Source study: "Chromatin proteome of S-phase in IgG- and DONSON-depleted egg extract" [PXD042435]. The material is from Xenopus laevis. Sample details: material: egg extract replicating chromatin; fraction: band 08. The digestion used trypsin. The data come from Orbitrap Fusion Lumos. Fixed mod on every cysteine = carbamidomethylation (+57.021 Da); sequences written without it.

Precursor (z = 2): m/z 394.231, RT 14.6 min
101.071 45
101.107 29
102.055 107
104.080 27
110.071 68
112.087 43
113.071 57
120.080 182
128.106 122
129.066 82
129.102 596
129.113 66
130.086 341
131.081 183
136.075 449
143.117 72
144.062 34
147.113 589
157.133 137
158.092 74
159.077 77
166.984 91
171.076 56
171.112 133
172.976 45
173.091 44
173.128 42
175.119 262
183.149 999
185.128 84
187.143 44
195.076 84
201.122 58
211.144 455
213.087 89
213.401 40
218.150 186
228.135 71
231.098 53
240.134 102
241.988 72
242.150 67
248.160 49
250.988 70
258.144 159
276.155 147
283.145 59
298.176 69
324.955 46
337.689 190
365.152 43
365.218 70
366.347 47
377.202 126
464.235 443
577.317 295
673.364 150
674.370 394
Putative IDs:
- IPLSTEK, probability 0.99
Elemental formula: C35H62N8O12 | Intensity explained: 59% | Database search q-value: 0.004 | Precursor neutral mass: 786.447 Da
Matched peaks:
* 101.107 = immonium K
* 102.055 = immonium E
* 129.102 = y1-18
* 130.086 = y1-17
* 147.113 = y1
* 173.128 = int LS-28
* 183.149 = a2
* 201.122 = int LS
* 211.144 = b2
* 213.087 = int TE-18
* 231.098 = int TE
* 258.144 = y2-18
* 276.155 = y2
* 298.176 = int PLS
* 337.689 = y6^2+
* 377.202 = y3
* 464.235 = y4
* 577.317 = y5
* 674.370 = y6